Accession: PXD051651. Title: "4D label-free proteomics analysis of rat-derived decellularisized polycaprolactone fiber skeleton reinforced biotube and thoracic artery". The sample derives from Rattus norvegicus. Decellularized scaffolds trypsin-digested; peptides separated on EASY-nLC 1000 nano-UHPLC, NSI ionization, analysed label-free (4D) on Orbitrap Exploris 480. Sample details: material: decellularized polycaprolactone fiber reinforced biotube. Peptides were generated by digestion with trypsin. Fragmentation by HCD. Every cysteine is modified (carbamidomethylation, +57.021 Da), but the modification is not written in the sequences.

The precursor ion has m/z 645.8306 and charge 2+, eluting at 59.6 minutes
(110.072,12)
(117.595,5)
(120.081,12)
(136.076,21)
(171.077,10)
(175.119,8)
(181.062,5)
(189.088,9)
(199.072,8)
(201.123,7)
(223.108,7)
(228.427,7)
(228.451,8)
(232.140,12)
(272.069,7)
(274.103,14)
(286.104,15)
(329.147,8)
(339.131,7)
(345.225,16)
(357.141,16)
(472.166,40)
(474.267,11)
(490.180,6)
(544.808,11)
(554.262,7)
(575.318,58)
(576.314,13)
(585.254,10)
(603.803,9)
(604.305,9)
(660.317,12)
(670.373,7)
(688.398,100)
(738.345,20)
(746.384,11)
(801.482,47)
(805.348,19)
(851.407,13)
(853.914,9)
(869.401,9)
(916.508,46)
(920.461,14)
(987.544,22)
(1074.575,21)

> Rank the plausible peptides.
ESSADILTEIGR
Estimated confidence: 0.99

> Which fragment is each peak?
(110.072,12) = none
(117.595,5) = none
(120.081,12) = none
(136.076,21) = none
(171.077,10) = none
(175.119,8) = y(1)
(181.062,5) = none
(189.088,9) = a(2)
(199.072,8) = b(2)-H2O
(201.123,7) = none
(223.108,7) = none
(228.427,7) = none
(228.451,8) = none
(232.140,12) = y(2)
(272.069,7) = none
(274.103,14) = int. SAD
(286.104,15) = b(3)-H2O
(329.147,8) = none
(339.131,7) = none
(345.225,16) = y(3)
(357.141,16) = b(4)-H2O
(472.166,40) = b(5)-H2O
(474.267,11) = y(4)
(490.180,6) = b(5)
(544.808,11) = none
(554.262,7) = none
(575.318,58) = y(5)
(576.314,13) = none
(585.254,10) = b(6)-H2O
(603.803,9) = none
(604.305,9) = none
(660.317,12) = none
(670.373,7) = none
(688.398,100) = y(6)
(738.345,20) = none
(746.384,11) = none
(801.482,47) = y(7)
(805.348,19) = none
(851.407,13) = none
(853.914,9) = none
(869.401,9) = none
(916.508,46) = y(8)
(920.461,14) = none
(987.544,22) = y(9)
(1074.575,21) = y(10)